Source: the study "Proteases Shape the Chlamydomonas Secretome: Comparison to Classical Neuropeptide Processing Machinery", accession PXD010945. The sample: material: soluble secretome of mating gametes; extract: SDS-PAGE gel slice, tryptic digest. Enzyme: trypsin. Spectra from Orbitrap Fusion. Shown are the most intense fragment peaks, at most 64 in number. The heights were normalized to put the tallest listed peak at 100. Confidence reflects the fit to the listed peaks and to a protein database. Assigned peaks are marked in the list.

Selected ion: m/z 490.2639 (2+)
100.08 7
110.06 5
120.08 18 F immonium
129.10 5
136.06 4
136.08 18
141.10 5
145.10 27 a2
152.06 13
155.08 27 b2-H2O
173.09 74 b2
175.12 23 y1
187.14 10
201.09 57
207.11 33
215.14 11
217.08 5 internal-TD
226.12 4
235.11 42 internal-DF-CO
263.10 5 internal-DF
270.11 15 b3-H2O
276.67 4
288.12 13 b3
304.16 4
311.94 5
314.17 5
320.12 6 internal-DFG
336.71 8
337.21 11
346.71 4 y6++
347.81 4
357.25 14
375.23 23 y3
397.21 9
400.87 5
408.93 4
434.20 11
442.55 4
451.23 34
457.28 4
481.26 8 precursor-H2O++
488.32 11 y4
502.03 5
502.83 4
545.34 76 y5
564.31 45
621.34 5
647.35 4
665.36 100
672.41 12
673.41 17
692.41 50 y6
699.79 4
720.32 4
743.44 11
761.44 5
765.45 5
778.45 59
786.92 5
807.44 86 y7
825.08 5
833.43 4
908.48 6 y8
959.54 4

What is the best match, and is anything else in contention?
ATDFGLSIR - firm

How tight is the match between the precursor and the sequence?
Expected m/z 490.2640; deviation -0.2 ppm.

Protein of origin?
Uncharacterized protein (CHLRE_08g382800v5, A0A2K3DI58), residues 277 to 285.